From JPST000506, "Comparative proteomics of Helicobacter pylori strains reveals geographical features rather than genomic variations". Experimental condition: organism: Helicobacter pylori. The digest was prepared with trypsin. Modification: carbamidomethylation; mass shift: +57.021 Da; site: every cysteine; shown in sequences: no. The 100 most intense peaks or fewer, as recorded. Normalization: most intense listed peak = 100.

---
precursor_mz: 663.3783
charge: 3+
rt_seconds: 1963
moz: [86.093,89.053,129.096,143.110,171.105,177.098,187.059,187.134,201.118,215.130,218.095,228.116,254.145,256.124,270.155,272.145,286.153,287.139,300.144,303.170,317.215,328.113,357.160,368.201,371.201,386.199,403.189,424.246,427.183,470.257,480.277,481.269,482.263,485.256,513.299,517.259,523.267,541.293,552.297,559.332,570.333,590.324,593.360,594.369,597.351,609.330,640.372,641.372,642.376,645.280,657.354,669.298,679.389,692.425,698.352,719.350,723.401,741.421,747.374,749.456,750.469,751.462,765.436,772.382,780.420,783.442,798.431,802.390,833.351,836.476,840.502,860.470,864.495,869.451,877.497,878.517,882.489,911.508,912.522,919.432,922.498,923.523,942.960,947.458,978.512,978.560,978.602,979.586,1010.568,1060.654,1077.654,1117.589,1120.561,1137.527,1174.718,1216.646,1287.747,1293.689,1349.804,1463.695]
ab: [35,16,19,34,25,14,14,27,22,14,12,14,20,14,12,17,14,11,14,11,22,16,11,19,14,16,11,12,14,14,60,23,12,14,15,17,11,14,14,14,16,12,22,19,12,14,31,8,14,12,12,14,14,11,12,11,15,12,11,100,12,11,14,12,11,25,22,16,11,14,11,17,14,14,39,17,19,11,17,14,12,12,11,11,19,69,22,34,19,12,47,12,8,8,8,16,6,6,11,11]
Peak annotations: 317.215 is y3; 480.277 is y4; 593.360 is y5; 692.425 is y6; 749.456 is y7; 877.497 is y8; 978.560 is y9; 470.257 is b5; 541.293 is b6; 640.372 is b7; 798.431 is b9; 911.508 is b10; 1010.568 is b11; 860.470 is y8-NH3; 481.269 is y9-NH3²⁺; 780.420 is b9-H2O; 513.299 is a6; 386.199 is int(VTQG); 86.093 is imm(L/I); 641.372 is b7 isotope
Possible peptides:
  GLGELAVGTLVTQGVIYGLK, toss-up
  GLGELAVGTLVTQGVIYGIK, toss-up